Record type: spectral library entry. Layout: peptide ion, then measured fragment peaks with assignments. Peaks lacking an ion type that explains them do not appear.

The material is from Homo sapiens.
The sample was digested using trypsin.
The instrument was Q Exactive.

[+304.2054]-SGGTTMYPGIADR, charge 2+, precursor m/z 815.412
112.088 (0.095) [imm. R-NH3]
136.076 (0.122) [imm. Y]
155.082 (0.202) [int(PG)]
157.108 (0.051) [y1-H2O]
158.092 (0.135) [y1-NH3]
175.119 (1.000) [y1]
268.165 (0.133) [int(PGI)]
273.121 (0.058) [y2-NH3]
290.146 (0.047) [y2]
339.204 (0.103) [int(PGIA)]
344.157 (0.058) [y3-NH3]
361.184 (0.074) [y3]
392.241 (0.238) [b1]
449.262 (0.089) [b2]
454.232 (0.129) [int(PGIAD)]
506.283 (0.082) [b3]
531.289 (0.053) [y5]
607.331 (0.069) [b4]
611.317 (0.142) [y6-NH3]
628.342 (0.441) [y6]
690.365 (0.134) [b5-H2O]
708.381 (0.152) [b5]
774.385 (0.058) [y7-NH3]
791.404 (0.149) [y7]
806.412 (0.072) [prec-H2O++]
811.424 (0.091) [a6]
821.411 (0.077) [b6-H2O]
839.421 (0.274) [b6]
922.446 (0.085) [y8]
974.487 (0.075) [a7]
1002.482 (0.159) [b7]
1023.496 (0.097) [y9]
1124.542 (0.045) [y10]
1181.562 (0.061) [y11]
1238.584 (0.219) [y12]
Chance of being right: 99%

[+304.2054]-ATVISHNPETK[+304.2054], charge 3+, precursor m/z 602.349
102.055 (0.071) [imm. E]
110.072 (1.000) [imm. H]
305.209 (0.173) [whole tag]
339.141 (0.038) [int(SHN)]
376.246 (0.124) [b1]
451.315 (0.354) [y1]
459.284 (0.085) [b2-H2O]
477.294 (0.140) [b2]
514.293 (0.055) [b7++]
548.371 (0.049) [a3]
552.363 (0.119) [y2]
558.352 (0.077) [b3-H2O]
576.363 (0.230) [b3]
689.448 (0.132) [b4]
758.468 (0.139) [b5-H2O]
776.479 (0.132) [b5]
778.459 (0.171) [y4]
Chance of being right: 99%

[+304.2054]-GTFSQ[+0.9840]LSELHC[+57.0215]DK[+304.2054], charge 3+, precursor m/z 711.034
102.055 (0.110) [imm. E]
110.072 (1.000) [imm. H]
305.209 (0.197) [whole tag]
362.228 (0.135) [b1]
432.217 (0.084) [y4++]
451.315 (0.431) [y1]
463.279 (0.071) [b2]
566.341 (0.119) [y2]
610.345 (0.071) [b3]
679.369 (0.058) [b4-H2O]
697.376 (0.079) [b4]
726.374 (0.213) [y3]
826.423 (0.187) [b5]
863.425 (0.079) [y4]
939.510 (0.087) [b6]
1137.563 (0.049) [b8-H2O]
1155.577 (0.109) [b8]
1268.653 (0.056) [b9]
Chance of being right: 99%